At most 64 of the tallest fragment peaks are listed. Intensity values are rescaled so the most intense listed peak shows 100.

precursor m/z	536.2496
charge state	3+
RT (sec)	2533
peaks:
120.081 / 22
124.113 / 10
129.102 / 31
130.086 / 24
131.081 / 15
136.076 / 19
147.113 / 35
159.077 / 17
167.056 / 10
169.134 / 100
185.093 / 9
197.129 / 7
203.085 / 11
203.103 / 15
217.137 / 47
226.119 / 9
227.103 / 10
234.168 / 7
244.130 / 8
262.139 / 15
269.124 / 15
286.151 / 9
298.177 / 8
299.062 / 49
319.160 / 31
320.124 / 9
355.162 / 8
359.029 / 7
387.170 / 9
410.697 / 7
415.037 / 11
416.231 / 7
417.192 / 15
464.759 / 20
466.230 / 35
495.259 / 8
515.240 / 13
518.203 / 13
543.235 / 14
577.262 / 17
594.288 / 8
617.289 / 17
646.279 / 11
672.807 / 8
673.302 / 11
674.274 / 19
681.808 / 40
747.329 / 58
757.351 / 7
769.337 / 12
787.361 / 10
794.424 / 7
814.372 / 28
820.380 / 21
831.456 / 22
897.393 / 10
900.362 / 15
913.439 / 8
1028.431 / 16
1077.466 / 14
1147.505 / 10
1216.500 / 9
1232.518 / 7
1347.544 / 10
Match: LMERPC[+57.0215]PEQFGDK - very strong, 99%
PTMs: carbamidomethylation on C6; Calculated monoisotopic mass: 1605.7279 Da; Mass error: -0.6 ppm; From protein: Ankyrin repeat domain-containing protein 33B (Ankrd33b, Q3U0L2); Protein positions: 242-254; Protein's organism: Mus musculus; Observed mass: 1605.727 Da; Order not fixed by the main ion series: P5-C6, P7-E8
Assigned peaks: 747.329 (y12++) | 217.137 (a2) | 681.808 (y11++) | 147.113 (y1) | 466.230 (y4) | 129.102 (y1-H2O) | 319.160 (y3) | 130.086 (y1-NH3) | 120.081 (immonium F) | 820.380 (y7) | 674.274 (PEQFGD internal) | 577.262 (y5-NH3) | 617.289 (y10++) | 417.192 (MER internal) | 262.139 (y2) | 1077.466 (y9) | 543.235 (ERPC[+57.0215] internal) | 673.302 (b11++) | 227.103 (PE internal) | 787.361 (b6) | 286.151 (ER internal) | 320.124 (FGD internal) | 672.807 (y11-H2O++) | 355.162 (PEQ internal) | 244.130 (y2-H2O) | 594.288 (y5) | 410.697 (y7++)

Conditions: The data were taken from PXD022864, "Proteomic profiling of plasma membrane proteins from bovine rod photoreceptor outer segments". Species in the dataset: Bos taurus and Mus musculus. Proteins digested with trypsin/LysC on paramagnetic beads; retinal sections dissolved in SDS/Tris; C18 trap and HSS T3 column, 90 min gradient; Q Exactive HF DDA, positive mode. Conditions of this sample: material: retina serial section; section number: 2. Enzymatic digestion was performed using trypsin. How were the spectra acquired? On Q Exactive HF, using HCD.